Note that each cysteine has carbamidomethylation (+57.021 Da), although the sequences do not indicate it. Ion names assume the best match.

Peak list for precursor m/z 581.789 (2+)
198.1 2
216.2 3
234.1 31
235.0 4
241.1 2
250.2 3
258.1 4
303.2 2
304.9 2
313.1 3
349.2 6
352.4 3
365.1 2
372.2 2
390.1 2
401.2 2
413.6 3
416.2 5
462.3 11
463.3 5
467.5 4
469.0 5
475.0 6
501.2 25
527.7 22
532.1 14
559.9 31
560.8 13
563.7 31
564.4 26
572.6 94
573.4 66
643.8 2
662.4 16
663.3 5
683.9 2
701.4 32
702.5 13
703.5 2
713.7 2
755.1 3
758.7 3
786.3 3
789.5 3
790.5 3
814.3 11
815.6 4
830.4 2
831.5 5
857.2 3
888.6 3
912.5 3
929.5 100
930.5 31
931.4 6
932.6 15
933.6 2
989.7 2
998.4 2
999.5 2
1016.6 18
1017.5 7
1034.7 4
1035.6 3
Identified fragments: 216.2 -> y2-H2O | 234.1 -> y2 | 258.1 -> b2 | 349.2 -> y3 | 462.3 -> y4 | 501.2 -> b4 | 572.6 -> p-H2O++ | 662.4 -> y6 | 663.3 -> y6 isotope | 701.4 -> b6 | 702.5 -> b6 isotope | 814.3 -> b7 | 912.5 -> b8-NH3 | 929.5 -> b8 | 930.5 -> b8 isotope | 998.4 -> b9-H2O | 1016.6 -> b9 | 1017.5 -> b9 isotope
Top hit: TRQDAELDSK
Estimated confidence: secure
PTMs: none; Chemical formula: C46H79N15O20; Protein: Zinc finger transcription factor Trps1 (TRPS1, Q9UHF7); Protein's organism: Homo sapiens; Residues whose order the peaks leave open: T1-R2, Q3-D4, A5-E6

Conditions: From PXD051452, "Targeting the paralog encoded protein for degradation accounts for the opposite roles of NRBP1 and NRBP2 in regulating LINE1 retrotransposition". The sample originates from Homo sapiens. CHAPS lysis, anti-NRBP1/2 or IgG immunoprecipitation on Protein G Dynabeads, 4–12% Bis-Tris gel, in-gel trypsin digestion; nanoLC C18 on LTQ Orbitrap XL (TOP5) or Orbitrap Elite (TOP25), data-dependent acquisition. Conditions of this sample: strain: MCF-7; material: cells; extract: immunoprecipitate, in-gel trypsin digest. Digestion protease: trypsin. Expect fragment mass errors of up to 0.5 m/z.